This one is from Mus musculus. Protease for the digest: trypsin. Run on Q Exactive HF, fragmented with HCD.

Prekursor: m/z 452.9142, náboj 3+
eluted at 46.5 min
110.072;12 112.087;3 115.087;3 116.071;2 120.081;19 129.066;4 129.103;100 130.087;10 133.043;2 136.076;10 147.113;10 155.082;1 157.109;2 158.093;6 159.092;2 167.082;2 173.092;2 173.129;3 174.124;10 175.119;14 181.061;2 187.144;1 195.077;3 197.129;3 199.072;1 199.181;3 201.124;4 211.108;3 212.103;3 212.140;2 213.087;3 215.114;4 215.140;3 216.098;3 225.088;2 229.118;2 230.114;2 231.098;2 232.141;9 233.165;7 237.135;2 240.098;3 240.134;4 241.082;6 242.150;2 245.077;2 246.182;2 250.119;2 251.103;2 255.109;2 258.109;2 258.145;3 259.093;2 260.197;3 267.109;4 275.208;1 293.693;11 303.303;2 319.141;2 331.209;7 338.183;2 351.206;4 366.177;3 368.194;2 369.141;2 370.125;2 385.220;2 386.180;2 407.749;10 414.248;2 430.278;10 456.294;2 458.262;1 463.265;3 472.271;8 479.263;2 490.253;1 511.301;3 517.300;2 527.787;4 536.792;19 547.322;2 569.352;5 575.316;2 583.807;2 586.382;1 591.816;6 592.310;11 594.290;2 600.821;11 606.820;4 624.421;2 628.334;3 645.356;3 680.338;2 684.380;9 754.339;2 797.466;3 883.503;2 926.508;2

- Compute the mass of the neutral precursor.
  1355.721 Da [(m/z − 1.00728) × 3].

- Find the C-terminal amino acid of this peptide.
  That is arginine (R).

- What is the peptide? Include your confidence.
  (+57.02)-VQEEIDRVVGR
Reliability: good, 90%
Next best: none found

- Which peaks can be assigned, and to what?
  immonium R-NH3 112.087, a1 129.103, y1-H2O 157.109, y1-NH3 158.093, y1 175.119, internal ID-CO 201.124, y2-NH3 215.114, internal ID 229.118, internal QE-CO 230.114, internal EE-CO 231.098, y2 232.141, internal QE-H2O 240.098, internal EE-H2O 241.082, internal QE 258.109, internal EE 259.093, y5^2 293.693, y3 331.209, y6^2 351.206, internal IDR 385.220, y7^2 407.749, y4 430.278, y8-H2O^2 463.265, y8^2 472.271, y9-H2O^2 527.787, y9^2 536.792, y5-NH3 569.352, y5 586.382, y10-NH3^2 592.310, y10^2 600.821, y6-NH3 684.380, y7-NH3 797.466, y8-NH3 926.508

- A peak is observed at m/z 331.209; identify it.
  m/z 331.209, ion y3, the last 3 residues (VGR), charge 1+.